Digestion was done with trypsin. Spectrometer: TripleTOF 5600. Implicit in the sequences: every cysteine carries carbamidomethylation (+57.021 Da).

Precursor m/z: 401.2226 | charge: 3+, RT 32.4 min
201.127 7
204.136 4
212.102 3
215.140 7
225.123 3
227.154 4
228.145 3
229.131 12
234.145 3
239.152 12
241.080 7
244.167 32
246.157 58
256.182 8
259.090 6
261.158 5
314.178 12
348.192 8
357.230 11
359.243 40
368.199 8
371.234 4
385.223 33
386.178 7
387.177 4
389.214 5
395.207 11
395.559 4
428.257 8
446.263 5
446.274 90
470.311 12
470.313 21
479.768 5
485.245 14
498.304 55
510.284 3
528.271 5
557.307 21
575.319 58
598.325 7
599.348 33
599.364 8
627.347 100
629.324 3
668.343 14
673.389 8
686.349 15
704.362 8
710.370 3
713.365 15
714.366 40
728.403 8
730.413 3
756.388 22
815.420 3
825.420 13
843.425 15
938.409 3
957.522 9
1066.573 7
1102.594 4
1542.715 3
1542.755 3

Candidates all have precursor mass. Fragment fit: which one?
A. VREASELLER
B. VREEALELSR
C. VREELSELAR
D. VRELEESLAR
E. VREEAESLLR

D.

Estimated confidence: 99%
Assigned peaks:
228.145 y2-H2O
229.131 y2-NH3
239.152 b2-NH3
246.157 y2
314.178 b5^2
357.230 a3
359.243 y3
368.199 b3-NH3
385.223 b3
428.257 y4-H2O
446.274 y4
470.311 a4
498.304 b4
557.307 y5-H2O
575.319 y5
627.347 b5
686.349 y6-H2O
704.362 y6
756.388 b6
825.420 b7-H2O
843.425 b7
1102.594 y9